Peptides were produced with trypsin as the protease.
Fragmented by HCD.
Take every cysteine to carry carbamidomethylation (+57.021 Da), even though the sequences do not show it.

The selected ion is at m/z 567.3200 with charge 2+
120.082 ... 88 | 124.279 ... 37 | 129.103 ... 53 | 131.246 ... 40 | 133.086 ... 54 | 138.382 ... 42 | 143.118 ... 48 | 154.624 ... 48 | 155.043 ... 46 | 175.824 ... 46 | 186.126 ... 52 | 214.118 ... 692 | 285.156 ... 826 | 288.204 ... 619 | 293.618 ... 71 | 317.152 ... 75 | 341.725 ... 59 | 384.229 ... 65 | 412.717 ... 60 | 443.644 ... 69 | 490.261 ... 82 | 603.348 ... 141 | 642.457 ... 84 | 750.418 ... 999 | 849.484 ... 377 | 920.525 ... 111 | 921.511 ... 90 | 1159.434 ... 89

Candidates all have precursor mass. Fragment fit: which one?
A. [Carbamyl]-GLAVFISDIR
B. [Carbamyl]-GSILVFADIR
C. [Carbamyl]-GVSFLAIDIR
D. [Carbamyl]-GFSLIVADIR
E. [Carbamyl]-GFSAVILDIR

Candidate A. Matches among the b and y ions: 9 for A, 1 for B, 1 for C, 1 for D and 1 for E.

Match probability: 99%
Peaks accounted for: 288.204 (y2) | 490.261 (y4) | 603.348 (y5) | 750.418 (y6) | 849.484 (y7) | 920.525 (y8) | 214.118 (b2) | 285.156 (b3) | 384.229 (b4) | 186.126 (a2) | 120.082 (immonium F)